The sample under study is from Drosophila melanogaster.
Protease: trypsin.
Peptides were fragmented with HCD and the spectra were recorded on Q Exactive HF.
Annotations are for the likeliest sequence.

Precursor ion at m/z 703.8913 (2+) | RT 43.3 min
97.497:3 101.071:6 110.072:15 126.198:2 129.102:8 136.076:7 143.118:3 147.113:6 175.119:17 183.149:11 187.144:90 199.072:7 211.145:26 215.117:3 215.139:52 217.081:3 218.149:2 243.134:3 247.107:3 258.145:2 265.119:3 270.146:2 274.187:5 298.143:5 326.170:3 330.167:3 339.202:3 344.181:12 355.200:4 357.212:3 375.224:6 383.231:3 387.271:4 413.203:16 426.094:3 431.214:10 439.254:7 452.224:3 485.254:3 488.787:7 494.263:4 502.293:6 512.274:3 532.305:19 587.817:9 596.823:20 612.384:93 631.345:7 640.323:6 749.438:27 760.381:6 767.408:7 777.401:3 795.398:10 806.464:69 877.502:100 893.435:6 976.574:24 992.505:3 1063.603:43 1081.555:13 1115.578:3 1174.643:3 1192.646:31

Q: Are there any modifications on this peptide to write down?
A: No, none.

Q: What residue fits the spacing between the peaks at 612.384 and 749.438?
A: gap=137.054; residue=histidine (H); residue mass=137.059

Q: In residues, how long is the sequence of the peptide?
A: It has 13 residues.

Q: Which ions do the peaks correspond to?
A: 175.119 y1, 274.187 y2, 387.271 y3, 612.384 y5, 749.438 y6, 375.224 y6++, 806.464 y7, 877.502 y8, 439.254 y8++, 976.574 y9, 488.787 y9++, 1063.603 y10, 532.305 y10++, 1192.646 y11, 596.823 y11++, 215.139 b2, 344.181 b3, 431.214 b4, 795.398 b8, 1174.643 y11-H2O, 587.817 y11-H2O++, 326.170 b3-H2O, 413.203 b4-H2O, 512.274 b5-H2O, 640.323 b7-H2O, 1115.578 b11-H2O, 187.144 a2, 767.408 a8, 199.072 int(ES-H2O), 217.081 int(ES), 243.134 int(LE), 258.145 int(SVA), 330.167 int(LES), 339.202 int(PQI), 101.071 immonium Q, 110.072 immonium H

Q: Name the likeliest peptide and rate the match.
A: TLESVAGHPQIVR - very high, 99%

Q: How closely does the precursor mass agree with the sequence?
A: The calculated m/z equals 703.8912; accordingly, the error equals +0.2 ppm.

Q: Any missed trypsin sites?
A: The peptide contains none.

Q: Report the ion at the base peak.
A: That's y8 at m/z 877.502, in other words the last 8 residues (AGHPQIVR), charge 1+.

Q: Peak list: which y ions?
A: y1, y2, y3, y5, y6, y7, y8, y9, y10 and y11.